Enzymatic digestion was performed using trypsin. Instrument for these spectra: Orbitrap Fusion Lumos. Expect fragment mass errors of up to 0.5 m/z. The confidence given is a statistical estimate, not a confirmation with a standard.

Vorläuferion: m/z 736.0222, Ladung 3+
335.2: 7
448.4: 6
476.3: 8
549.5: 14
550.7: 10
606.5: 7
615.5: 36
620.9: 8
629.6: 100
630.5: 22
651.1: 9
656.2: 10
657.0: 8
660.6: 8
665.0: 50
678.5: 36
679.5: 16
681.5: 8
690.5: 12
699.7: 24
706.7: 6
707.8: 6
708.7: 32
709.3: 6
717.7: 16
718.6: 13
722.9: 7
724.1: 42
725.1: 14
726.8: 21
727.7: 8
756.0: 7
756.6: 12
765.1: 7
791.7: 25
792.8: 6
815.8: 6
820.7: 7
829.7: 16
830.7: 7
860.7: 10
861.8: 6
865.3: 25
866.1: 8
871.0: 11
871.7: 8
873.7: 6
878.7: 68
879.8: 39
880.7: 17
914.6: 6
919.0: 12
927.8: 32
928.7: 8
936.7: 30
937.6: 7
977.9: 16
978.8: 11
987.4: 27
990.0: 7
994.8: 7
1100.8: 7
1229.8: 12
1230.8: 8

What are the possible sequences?
* DIATHFNDGEEVSLETLTSK	0.99

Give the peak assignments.
m/z 878.7: y8
m/z 665.0: b12++
m/z 879.8: y8 isotope
m/z 678.5: y6
m/z 615.5: b11++
m/z 708.7: b13++
m/z 927.8: b17-H2O++
m/z 936.7: b17++
m/z 987.4: b18++
m/z 791.7: y7
m/z 699.7: b13-H2O++
m/z 977.9: y9
m/z 679.5: y6 isotope
m/z 829.7: b15++
m/z 549.5: y5
m/z 1229.8: b11
m/z 871.0: b16-H2O++
m/z 978.8: y9 isotope
m/z 656.2: b12-H2O++
m/z 860.7: y8-H2O
m/z 1230.8: b11 isotope
m/z 756.0: b14-H2O++
m/z 765.1: b14++
m/z 606.5: b11-H2O++
m/z 820.7: b15-H2O++
m/z 1100.8: b10
m/z 335.2: y3
m/z 861.8: y8-H2O isotope
m/z 914.6: b8
m/z 448.4: y4
m/z 792.8: y7 isotope

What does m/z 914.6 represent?
The ion observed at m/z 914.6 is b8. It represents the first 8 residues (DIATHFND), charge 1+.